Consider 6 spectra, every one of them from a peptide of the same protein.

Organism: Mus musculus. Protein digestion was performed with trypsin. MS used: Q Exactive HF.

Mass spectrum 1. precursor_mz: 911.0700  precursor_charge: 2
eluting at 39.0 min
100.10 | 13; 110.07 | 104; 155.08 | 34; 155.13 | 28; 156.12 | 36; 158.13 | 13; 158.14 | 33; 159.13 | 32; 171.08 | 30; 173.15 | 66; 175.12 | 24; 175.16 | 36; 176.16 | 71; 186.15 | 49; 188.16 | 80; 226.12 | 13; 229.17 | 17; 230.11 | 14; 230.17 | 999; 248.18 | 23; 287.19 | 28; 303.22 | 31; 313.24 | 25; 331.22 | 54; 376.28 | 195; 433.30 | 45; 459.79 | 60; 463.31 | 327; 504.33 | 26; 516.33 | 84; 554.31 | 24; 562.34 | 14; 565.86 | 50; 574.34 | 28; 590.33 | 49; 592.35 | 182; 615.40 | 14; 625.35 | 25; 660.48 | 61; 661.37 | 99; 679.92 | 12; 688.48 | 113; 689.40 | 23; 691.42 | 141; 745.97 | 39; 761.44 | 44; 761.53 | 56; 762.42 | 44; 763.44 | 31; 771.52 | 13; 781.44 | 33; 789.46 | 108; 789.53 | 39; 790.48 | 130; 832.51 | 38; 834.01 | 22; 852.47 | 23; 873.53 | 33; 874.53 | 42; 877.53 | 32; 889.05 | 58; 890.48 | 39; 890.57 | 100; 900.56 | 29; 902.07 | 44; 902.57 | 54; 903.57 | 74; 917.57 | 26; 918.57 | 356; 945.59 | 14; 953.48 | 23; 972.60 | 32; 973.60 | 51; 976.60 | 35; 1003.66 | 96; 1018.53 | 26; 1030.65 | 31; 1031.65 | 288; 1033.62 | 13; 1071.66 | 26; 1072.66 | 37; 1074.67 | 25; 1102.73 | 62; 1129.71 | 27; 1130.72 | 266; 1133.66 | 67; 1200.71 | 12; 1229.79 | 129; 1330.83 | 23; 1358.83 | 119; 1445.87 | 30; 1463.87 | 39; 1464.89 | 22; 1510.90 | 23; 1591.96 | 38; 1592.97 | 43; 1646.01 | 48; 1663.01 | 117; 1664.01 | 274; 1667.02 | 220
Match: [TMT6plex]-TK[TMT6plex]TEIVVESK[TMT6plex]
Match confidence: almost certain, 99%
Assignments: 230.17 (intact tag); 303.22 (a1); 331.22 (b1); 376.28 (y1); 463.31 (y2); 516.33 (b5 2+); 565.86 (b6 2+); 574.34 (y3-H2O); 592.35 (y3); 615.40 (b7 2+); 660.48 (a2); 679.92 (b8 2+); 688.48 (b2); 691.42 (y4); 745.97 (y9 2+); 761.53 (a3); 771.52 (b3-H2O); 789.53 (b3); 790.48 (y5); 890.57 (a4); 900.56 (b4-H2O); 902.07 (precursor-H2O 2+); 902.57 (precursor-H2O 2+ 13C); 903.57 (y6); 918.57 (b4); 1003.66 (a5); 1031.65 (b5); 1102.73 (a6); 1130.72 (b6); 1133.66 (y8); 1229.79 (b7); 1330.83 (a8); 1358.83 (b8); 1445.87 (b9)

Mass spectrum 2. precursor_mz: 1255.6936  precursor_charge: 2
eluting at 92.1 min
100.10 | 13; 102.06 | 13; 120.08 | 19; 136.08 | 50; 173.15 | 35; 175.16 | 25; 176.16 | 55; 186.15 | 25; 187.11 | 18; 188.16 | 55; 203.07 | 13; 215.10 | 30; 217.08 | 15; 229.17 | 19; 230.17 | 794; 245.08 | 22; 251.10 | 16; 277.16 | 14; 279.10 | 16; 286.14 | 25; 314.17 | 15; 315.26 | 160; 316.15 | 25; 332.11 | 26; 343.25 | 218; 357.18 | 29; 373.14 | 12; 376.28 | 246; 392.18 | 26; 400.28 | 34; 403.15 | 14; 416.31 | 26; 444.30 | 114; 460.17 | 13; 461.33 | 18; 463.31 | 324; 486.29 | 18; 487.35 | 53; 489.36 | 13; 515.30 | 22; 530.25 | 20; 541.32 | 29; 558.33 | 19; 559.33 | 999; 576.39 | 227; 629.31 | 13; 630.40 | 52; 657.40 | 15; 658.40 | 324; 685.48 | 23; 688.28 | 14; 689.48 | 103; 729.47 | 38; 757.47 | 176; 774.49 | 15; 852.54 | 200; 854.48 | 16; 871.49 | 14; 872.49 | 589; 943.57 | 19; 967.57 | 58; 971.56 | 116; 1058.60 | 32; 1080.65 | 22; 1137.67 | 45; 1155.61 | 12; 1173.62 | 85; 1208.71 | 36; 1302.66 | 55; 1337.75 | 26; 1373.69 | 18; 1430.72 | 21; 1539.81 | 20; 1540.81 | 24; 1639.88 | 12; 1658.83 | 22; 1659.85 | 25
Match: [TMT6plex]-LTDVVDVSDEAGLDYLLSK[TMT6plex]
Match confidence: almost certain, 99%
Assignments: 102.06 (imm(E)); 136.08 (imm(Y)); 187.11 (internal-VS); 203.07 (internal-SD); 215.10 (internal-DV); 217.08 (internal-TD); 230.17 (intact tag); 245.08 (internal-DE); 251.10 (internal-DY-CO); 277.16 (internal-YL); 279.10 (internal-DY); 286.14 (internal-GLD); 314.17 (internal-DVV); 315.26 (a1); 316.15 (internal-TDV); 332.11 (internal-SDE); 343.25 (b1); 357.18 (internal-AGLD); 373.14 (internal-DEAG); 376.28 (y1); 392.18 (internal-LDY); 403.15 (internal-SDEA); 416.31 (a2); 444.30 (b2); 463.31 (y2); 541.32 (b3-H2O); 559.33 (b3); 576.39 (y3); 630.40 (a4); 658.40 (b4); 689.48 (y4); 729.47 (a5); 757.47 (b5); 852.54 (y5); 854.48 (b6-H2O); 872.49 (b6); 943.57 (a7); 967.57 (y6); 971.56 (b7); 1058.60 (b8); 1080.65 (y7); 1137.67 (y8); 1155.61 (b9-H2O); 1173.62 (b9); 1208.71 (y9); 1302.66 (b10); 1337.75 (y10); 1373.69 (b11); 1430.72 (b12); 1539.81 (y12); 1540.81 (y12 13C); 1658.83 (b14)

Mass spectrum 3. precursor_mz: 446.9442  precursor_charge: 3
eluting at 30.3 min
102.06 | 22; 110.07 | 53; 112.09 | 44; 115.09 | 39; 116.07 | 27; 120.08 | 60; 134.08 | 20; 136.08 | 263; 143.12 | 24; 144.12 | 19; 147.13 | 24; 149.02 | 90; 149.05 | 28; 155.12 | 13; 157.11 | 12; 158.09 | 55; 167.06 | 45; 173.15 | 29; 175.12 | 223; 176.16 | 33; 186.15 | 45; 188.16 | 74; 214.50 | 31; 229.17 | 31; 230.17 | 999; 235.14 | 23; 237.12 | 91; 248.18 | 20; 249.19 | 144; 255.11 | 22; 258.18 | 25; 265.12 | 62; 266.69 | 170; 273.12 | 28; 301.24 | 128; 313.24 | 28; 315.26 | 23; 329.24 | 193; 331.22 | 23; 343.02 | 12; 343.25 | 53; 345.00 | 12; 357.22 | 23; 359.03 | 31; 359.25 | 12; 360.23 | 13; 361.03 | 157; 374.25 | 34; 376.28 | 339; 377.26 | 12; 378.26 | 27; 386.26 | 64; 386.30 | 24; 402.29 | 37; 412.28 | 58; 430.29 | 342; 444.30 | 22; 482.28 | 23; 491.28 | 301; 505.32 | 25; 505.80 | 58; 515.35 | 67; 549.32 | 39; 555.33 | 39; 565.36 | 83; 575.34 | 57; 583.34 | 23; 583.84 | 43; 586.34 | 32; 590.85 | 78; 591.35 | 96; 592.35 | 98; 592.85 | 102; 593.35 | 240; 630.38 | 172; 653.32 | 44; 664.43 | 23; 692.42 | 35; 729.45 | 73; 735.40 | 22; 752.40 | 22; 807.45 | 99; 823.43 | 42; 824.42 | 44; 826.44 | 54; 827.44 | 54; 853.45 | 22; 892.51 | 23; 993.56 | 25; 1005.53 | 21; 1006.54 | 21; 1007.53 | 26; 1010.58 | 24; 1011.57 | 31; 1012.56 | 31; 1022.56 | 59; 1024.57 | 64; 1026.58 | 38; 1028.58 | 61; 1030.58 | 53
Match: [TMT6plex]-VTYVDRK[TMT6plex]
Match confidence: almost certain, 99%
Assignments: 112.09 (imm(R-NH3)); 136.08 (imm(Y)); 230.17 (intact tag); 258.18 (y2-NH3 2+); 266.69 (y2 2+); 301.24 (a1); 329.24 (b1); 359.25 (y1-NH3); 376.28 (y1); 402.29 (a2); 412.28 (b2-H2O); 430.29 (b2); 482.28 (b6 2+); 505.80 (y6 2+); 515.35 (y2-NH3); 565.36 (a3); 575.34 (b3-H2O); 593.35 (b3); 630.38 (y3-NH3); 664.43 (a4); 692.42 (b4); 729.45 (y4-NH3); 807.45 (b5); 892.51 (y5-NH3); 993.56 (y6-NH3); 1010.58 (y6)

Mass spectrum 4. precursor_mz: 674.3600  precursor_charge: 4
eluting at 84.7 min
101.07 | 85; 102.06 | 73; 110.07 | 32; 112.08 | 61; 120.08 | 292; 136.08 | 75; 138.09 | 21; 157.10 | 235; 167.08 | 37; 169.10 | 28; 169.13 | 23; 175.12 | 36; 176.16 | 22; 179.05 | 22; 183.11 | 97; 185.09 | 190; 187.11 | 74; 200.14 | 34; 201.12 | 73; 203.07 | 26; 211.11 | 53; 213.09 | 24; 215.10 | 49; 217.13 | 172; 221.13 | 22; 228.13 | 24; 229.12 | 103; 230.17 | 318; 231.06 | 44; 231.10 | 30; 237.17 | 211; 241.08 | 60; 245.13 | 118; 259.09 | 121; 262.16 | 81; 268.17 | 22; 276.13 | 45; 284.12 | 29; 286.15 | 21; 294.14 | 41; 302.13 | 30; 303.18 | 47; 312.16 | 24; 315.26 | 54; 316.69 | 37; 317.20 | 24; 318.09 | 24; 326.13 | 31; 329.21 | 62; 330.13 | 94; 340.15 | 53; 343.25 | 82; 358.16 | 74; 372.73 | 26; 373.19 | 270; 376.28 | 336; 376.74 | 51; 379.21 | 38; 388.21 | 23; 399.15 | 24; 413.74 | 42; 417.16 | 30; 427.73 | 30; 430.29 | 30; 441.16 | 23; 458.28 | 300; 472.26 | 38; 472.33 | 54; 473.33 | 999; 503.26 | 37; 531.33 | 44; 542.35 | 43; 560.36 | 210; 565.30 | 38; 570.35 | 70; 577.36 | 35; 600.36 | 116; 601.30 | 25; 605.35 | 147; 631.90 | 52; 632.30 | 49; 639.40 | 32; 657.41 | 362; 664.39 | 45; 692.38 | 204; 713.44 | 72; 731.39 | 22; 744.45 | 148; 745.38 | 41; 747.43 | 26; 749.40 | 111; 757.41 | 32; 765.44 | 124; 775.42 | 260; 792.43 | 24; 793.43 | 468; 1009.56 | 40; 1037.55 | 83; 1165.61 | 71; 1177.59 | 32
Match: [TMT6plex]-IDFSTPFQVEEVDDVSPSPK[TMT6plex]
Match confidence: highly likely, 90%
Assignments: 101.07 (imm(Q)); 102.06 (imm(E)); 120.08 (imm(F)); 157.10 (internal-SP-CO); 167.08 (internal-SP-H2O); 169.10 (internal-VS-H2O); 185.09 (internal-SP); 187.11 (internal-VS); 200.14 (internal-QV-CO); 201.12 (internal-VE-CO); 203.07 (internal-DD-CO); 211.11 (internal-VE-H2O); 215.10 (internal-VD); 217.13 (internal-PF-CO); 228.13 (internal-QV); 229.12 (internal-VE); 230.17 (intact tag); 231.06 (internal-DD); 231.10 (internal-EE-CO); 237.17 (y2 2+); 241.08 (internal-EE-H2O); 245.13 (internal-PF); 259.09 (internal-EE); 276.13 (internal-FQ); 284.12 (internal-DVS-H2O); 302.13 (internal-DVS); 315.26 (a1); 329.21 (y4 2+); 330.13 (internal-VDD); 340.15 (internal-VEE-H2O); 343.25 (b1); 358.16 (internal-VEE); 372.73 (y5 2+); 373.19 (internal-PFQ); 376.28 (y1); 417.16 (internal-DDVS); 430.29 (a2); 458.28 (b2); 472.26 (internal-PFQV); 473.33 (y2); 542.35 (y3-H2O); 560.36 (y3); 577.36 (a3); 601.30 (internal-PFQVE); 605.35 (b3); 639.40 (y4-H2O); 657.41 (y4); 664.39 (a4); 692.38 (b4); 744.45 (y5); 765.44 (a5); 775.42 (b5-H2O); 793.43 (b5); 1009.56 (a7); 1037.55 (b7); 1165.61 (b8)

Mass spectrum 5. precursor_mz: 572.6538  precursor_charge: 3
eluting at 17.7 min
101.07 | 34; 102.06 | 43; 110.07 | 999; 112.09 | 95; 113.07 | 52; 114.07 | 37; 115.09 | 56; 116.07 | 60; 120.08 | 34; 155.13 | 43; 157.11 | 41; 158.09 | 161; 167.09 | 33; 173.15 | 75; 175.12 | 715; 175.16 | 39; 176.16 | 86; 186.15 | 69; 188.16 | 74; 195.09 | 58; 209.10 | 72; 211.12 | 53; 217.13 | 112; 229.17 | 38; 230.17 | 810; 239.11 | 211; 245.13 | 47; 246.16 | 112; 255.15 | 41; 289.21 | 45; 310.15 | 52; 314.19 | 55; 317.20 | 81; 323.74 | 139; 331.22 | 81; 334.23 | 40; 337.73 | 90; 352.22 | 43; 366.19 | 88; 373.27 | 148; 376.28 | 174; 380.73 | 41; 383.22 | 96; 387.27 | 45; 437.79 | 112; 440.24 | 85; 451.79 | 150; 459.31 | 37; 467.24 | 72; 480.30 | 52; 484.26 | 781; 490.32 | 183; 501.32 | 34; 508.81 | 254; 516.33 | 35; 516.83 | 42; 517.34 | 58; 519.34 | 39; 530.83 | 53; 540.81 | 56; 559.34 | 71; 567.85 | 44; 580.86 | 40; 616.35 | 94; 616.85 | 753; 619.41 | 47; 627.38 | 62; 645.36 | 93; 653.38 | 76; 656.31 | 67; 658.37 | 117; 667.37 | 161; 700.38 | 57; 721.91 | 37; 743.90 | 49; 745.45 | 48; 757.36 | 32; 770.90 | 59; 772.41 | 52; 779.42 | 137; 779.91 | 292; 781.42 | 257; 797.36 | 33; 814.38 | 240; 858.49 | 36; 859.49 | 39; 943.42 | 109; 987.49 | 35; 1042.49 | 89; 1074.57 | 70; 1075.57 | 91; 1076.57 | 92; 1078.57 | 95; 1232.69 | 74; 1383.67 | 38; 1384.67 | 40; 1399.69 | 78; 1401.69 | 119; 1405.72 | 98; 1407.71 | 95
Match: [TMT6plex]-SK[TMT6plex]VEGTGDTHAR
Match confidence: almost certain, 99%
Assignments: 102.06 (imm(E)); 110.07 (imm(H)); 112.09 (imm(R-NH3)); 157.11 (y1-H2O); 158.09 (y1-NH3); 175.12 (y1); 209.10 (internal-HA); 211.12 (internal-TH-CO); 230.17 (intact tag); 239.11 (internal-TH); 246.16 (y2); 289.21 (a1); 310.15 (internal-THA); 317.20 (b1); 337.73 (b2 2+); 366.19 (y3-NH3); 383.22 (y3); 387.27 (b3 2+); 451.79 (b4 2+); 467.24 (y4-NH3); 480.30 (b5 2+); 484.26 (y4); 530.83 (b6 2+); 559.34 (b7 2+); 616.85 (b8 2+); 656.31 (y6); 658.37 (b9-H2O 2+); 667.37 (b9 2+); 700.38 (y11 2+); 757.36 (y7); 797.36 (y8-NH3); 814.38 (y8); 943.42 (y9); 1042.49 (y10); 1232.69 (b8)

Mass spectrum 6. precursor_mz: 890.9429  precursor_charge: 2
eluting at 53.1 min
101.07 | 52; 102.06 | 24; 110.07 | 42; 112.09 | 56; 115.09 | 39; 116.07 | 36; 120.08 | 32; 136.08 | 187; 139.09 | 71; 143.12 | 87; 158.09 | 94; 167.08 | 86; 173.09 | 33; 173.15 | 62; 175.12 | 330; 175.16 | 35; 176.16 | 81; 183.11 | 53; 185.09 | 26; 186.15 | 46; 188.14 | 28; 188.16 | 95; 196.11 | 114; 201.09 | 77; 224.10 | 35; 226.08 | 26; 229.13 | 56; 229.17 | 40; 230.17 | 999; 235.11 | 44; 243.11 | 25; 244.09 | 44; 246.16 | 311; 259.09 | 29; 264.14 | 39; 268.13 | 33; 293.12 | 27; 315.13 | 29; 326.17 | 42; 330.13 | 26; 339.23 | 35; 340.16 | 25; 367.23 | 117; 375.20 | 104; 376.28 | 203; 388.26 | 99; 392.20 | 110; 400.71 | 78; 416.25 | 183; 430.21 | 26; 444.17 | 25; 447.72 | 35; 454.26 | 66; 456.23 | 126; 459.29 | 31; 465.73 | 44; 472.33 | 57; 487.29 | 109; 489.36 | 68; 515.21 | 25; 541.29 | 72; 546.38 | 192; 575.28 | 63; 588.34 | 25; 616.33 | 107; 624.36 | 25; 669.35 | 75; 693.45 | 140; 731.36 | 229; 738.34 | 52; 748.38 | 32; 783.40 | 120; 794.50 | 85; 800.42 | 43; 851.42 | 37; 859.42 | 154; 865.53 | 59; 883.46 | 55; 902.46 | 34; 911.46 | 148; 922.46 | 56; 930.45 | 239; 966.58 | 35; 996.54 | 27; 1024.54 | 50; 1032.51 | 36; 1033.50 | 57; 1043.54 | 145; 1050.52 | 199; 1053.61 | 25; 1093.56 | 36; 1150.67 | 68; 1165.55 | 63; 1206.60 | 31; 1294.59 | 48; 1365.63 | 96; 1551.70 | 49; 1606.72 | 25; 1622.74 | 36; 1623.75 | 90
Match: [TMT6plex]-WAEDQALYAEEAR
Match confidence: almost certain, 99%
Assignments: 101.07 (imm(Q)); 102.06 (imm(E)); 112.09 (imm(R-NH3)); 136.08 (imm(Y)); 158.09 (y1-NH3); 175.12 (y1); 229.13 (y2-NH3); 230.17 (intact tag); 246.16 (y2); 315.13 (internal-DQA); 330.13 (internal-AEE); 375.20 (y3); 388.26 (a1); 416.25 (b1); 444.17 (internal-AEDQ); 459.29 (a2); 487.29 (b2); 575.28 (y5); 588.34 (a3); 616.33 (b3); 731.36 (b4); 738.34 (y6); 851.42 (y7); 859.42 (b5); 902.46 (a6); 922.46 (y8); 930.45 (b6); 1032.51 (y9-H2O); 1033.50 (y9-NH3); 1043.54 (b7); 1050.52 (y9); 1165.55 (y10); 1206.60 (b8); 1294.59 (y11); 1365.63 (y12)

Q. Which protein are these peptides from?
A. Synemin (Synm, Q70IV5).